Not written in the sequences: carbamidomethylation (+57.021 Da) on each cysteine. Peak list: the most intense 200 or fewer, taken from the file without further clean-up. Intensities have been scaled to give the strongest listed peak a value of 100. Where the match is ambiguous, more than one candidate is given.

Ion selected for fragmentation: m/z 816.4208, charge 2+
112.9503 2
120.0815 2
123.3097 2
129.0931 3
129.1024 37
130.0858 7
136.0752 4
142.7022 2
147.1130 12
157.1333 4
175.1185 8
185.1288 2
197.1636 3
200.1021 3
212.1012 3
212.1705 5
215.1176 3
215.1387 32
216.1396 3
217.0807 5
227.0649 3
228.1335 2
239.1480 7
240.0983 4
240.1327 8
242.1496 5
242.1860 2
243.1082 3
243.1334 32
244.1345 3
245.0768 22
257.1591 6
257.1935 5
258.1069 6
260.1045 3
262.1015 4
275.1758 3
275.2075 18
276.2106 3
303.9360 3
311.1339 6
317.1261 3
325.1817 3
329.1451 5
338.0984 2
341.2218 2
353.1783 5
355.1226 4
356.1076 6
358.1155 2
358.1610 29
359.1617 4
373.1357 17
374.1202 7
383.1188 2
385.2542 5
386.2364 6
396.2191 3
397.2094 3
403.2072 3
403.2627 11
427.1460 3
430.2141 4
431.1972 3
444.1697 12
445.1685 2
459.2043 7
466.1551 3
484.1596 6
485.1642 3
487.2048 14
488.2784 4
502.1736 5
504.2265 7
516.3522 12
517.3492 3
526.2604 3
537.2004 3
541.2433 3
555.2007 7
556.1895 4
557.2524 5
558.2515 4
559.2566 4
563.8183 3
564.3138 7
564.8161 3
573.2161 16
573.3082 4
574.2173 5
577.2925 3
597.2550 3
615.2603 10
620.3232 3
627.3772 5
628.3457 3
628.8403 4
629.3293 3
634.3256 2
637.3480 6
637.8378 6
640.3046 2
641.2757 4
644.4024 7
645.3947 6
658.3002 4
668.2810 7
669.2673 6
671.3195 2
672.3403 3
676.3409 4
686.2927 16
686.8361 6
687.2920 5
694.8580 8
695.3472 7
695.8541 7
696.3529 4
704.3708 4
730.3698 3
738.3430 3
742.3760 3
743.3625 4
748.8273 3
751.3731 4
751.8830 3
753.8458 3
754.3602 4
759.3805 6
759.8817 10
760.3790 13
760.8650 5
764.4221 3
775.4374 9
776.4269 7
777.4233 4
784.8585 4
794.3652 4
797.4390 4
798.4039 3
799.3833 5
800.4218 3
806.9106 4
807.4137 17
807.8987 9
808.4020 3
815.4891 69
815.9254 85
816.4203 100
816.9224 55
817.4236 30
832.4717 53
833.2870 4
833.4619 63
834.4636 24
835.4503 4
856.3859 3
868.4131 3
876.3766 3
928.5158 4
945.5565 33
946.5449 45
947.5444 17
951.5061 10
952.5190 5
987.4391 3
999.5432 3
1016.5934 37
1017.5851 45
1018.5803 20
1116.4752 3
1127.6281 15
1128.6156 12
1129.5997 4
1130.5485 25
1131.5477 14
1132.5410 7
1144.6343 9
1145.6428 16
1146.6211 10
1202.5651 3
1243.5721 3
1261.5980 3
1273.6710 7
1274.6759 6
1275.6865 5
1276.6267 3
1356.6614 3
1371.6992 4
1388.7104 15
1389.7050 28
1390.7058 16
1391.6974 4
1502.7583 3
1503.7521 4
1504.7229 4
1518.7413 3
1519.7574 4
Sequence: IEDEQALGMQ(deam)LQKK (prob. 0.90); alternatively IEDEQALGMQLQKK as its M+1 isotope (prob. 0.05)
Deamidation and a 13C precursor both add about 1 Da.
Elemental formula: C69H118N18O25S | Monoisotopic mass: 1630.8236 Da | Explained intensity: 56% | Backbone bonds with an ion: 13 of 13 | Precursor neutral mass: 1630.827 Da
Assignments under the best match:
m/z 147.1130: y1 +K
m/z 275.2075: y2 +K
m/z 403.2627: y3 +Q
m/z 516.3522: y4 +L
m/z 645.3947: y5 +Q(deam)
m/z 776.4269: y6 +M
m/z 833.4619: y7 +G
m/z 946.5449: y8 +L
m/z 1017.5851: y9 +A
m/z 1145.6428: y10 +Q
m/z 637.8378: y11^2 +E
m/z 1389.7050: y12 +D
m/z 695.3472: y12^2
m/z 1518.7413: y13 +E
m/z 759.8817: y13^2
m/z 243.1334: b2 +IE
m/z 358.1610: b3 +D
m/z 487.2048: b4 +E
m/z 615.2603: b5 +Q
m/z 686.2927: b6 +A
m/z 799.3833: b7 +L
m/z 987.4391: b9 +GM
m/z 1116.4752: b10 +Q(deam)
m/z 743.3625: b13^2 +LQK
m/z 129.1024: y1-18
m/z 130.0858: y1-17
m/z 385.2542: y3-18
m/z 386.2364: y3-17
m/z 1128.6156: y10-17
m/z 628.8403: y11-18^2
m/z 629.3293: y11-17^2
m/z 1371.6992: y12-18
m/z 686.8361: y12-17^2
m/z 751.3731: y13-17^2
m/z 597.2550: b5-18
m/z 668.2810: b6-18
m/z 669.2673: b6-17
m/z 215.1387: a2
m/z 658.3002: a6
m/z 807.4137: precursor-18^2
m/z 807.8987: precursor-17^2
m/z 816.4203: precursor^2
m/z 157.1333: internal AL-28
m/z 185.1288: internal AL
m/z 200.1021: internal QA
m/z 217.0807: internal ED-28
m/z 227.0649: internal ED-18
m/z 240.0983: internal EQ-18
m/z 242.1496: internal LQ
m/z 245.0768: internal ED
m/z 257.1591: internal QK
m/z 258.1069: internal EQ
m/z 311.1339: internal EQA-18
m/z 329.1451: internal EQA
m/z 355.1226: internal DEQ-18
m/z 356.1076: internal EDE-18
m/z 373.1357: internal DEQ
m/z 374.1202: internal EDE
m/z 431.1972: internal LGMQ(deam)
m/z 444.1697: internal DEQA
m/z 216.1396: a2 M+1
m/z 244.1345: b2 M+1
m/z 276.2106: y2 M+1
m/z 359.1617: b3 M+1
m/z 687.2920: b6 M+1
m/z 695.8541: y12^2 M+1
m/z 696.3529: y12^2 M+2
m/z 760.3790: y13^2 M+1
m/z 777.4233: y6 M+1
m/z 808.4020: precursor-17^2 M+1
m/z 816.9224: precursor^2 M+1
m/z 817.4236: precursor^2 M+2
m/z 834.4636: y7 M+1
m/z 947.5444: y8 M+1
m/z 1018.5803: y9 M+1
m/z 1390.7058: y12 M+1
m/z 1391.6974: y12 M+2
m/z 1519.7574: y13 M+1

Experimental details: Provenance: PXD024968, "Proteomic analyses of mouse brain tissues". Sample species: Mus musculus. The sample was digested using trypsin. Tandem mass spectra were obtained on Q Exactive HF by means of HCD fragmentation.